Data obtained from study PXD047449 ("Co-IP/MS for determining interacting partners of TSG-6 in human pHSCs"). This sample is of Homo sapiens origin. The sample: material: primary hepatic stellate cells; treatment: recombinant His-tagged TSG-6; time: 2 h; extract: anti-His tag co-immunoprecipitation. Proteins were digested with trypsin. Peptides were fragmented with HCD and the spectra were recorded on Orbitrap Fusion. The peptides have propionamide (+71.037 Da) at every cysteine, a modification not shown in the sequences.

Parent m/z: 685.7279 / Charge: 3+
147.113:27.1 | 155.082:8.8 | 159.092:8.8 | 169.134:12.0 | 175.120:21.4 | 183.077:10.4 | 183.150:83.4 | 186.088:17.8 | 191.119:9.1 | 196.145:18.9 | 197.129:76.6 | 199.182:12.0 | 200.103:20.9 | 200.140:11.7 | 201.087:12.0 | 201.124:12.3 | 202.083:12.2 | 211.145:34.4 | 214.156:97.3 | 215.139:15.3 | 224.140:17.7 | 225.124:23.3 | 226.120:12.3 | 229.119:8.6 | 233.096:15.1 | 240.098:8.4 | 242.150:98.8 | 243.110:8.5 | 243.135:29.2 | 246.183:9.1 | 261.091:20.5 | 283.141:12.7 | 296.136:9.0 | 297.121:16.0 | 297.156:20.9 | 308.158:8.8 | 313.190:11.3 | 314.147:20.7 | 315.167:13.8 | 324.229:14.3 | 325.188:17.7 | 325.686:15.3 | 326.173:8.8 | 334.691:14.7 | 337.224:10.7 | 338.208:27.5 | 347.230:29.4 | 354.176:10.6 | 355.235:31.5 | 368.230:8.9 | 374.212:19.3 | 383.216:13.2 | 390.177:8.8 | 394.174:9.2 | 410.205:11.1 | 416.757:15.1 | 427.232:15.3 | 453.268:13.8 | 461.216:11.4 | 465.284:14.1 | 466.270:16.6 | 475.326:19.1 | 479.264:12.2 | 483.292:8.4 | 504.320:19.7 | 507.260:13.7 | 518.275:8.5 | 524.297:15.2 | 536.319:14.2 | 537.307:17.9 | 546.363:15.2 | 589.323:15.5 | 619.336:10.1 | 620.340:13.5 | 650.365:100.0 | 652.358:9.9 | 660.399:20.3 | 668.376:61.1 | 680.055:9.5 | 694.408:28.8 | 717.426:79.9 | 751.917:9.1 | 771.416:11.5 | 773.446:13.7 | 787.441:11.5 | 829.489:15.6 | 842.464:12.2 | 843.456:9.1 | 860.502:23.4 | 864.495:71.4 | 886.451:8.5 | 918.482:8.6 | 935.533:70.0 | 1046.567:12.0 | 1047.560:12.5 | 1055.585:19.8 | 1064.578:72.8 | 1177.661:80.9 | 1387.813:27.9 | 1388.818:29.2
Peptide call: QLLQANPILEAFGNAKTVK
Probability correct: 0.99
Formula: C93H155N25O27 | Calculated mass: 2054.1524 Da | Error: +4.6 ppm | Precursor neutral mass: 2054.162 Da | Residues whose order the peaks leave open: Q1-L2, A5-N6, P7-I8
Peak annotations:
- 147.11: y1
- 183.08: EA-H2O internal
- 183.15: PI-CO internal
- 186.09: AN internal
- 200.10: QA internal
- 200.14: AK internal
- 201.09: EA internal
- 201.12: TV internal
- 211.15: PI internal
- 214.16: a2
- 215.14: LE-CO internal
- 224.14: b2-H2O
- 225.12: b2-NH3
- 242.15: b2
- 243.11: GNA internal
- 243.14: LE internal
- 246.18: y2
- 283.14: ANP internal
- 313.19: LQA internal
- 314.15: QAN internal
- 324.23: PIL internal
- 325.19: NPI internal
- 337.22: b3-H2O
- 338.21: b3-NH3
- 347.23: y3
- 355.24: b3
- 390.18: AFGN internal
- 427.23: LQAN internal
- 465.28: b4-H2O
- 466.27: b4-NH3
- 475.33: y4
- 483.29: b4
- 536.32: b5-H2O
- 537.31: b5-NH3
- 546.36: y5
- 650.37: b6-H2O
- 660.40: y6
- 668.38: b6
- 680.06: p-NH3^3
- 694.41: y13^2
- 717.43: y7
- 842.46: y16-NH3^2
- 860.50: b8-H2O
- 864.50: y8
- 935.53: y9
- 1046.57: y10-H2O
- 1047.56: y10-NH3
- 1064.58: y10
- 1177.66: y11
- 1387.81: y13
- 1388.82: y13 isotope